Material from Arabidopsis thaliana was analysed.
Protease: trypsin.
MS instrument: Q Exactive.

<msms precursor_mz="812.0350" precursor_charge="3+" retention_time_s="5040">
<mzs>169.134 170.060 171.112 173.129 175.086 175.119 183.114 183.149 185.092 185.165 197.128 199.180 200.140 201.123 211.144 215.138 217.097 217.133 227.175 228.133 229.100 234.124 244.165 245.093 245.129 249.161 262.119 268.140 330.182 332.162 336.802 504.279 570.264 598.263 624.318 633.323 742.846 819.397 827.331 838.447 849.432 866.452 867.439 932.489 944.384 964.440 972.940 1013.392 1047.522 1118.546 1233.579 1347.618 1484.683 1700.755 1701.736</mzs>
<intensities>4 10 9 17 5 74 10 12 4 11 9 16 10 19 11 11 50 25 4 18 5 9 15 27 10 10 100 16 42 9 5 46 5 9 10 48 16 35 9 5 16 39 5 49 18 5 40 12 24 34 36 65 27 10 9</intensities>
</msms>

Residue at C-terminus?
Residue: arginine (R).

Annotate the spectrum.
173.129 internal SL-CO | 175.119 y1 | 183.114 internal SL-H2O | 200.140 internal NL-CO | 201.123 internal SL | 217.133 internal PF-CO | 228.133 internal NL | 234.124 a2 | 245.093 b2-NH3 | 245.129 internal PF | 262.119 b2 | 332.162 internal PFS | 504.279 y4 | 570.264 b5-NH3 | 598.263 internal PFSEH | 633.323 y5 | 742.846 y12(2+) | 819.397 y6 | 932.489 y7 | 964.440 y16-NH3(2+) | 972.940 y16(2+) | 1047.522 y8 | 1118.546 y9 | 1233.579 y10 | 1347.618 y11 | 1484.683 y12 | 1700.755 y14

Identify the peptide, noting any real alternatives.
FNLDPFSEHNDADLWESLER 99%

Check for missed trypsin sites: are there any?
Missed cleavages: none.

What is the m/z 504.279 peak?
That peak, m/z 504.279, is y4: the last 4 residues (SLER), charge 1+.

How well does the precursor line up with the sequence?
Calculated m/z: 812.0364; error: -1.7 ppm.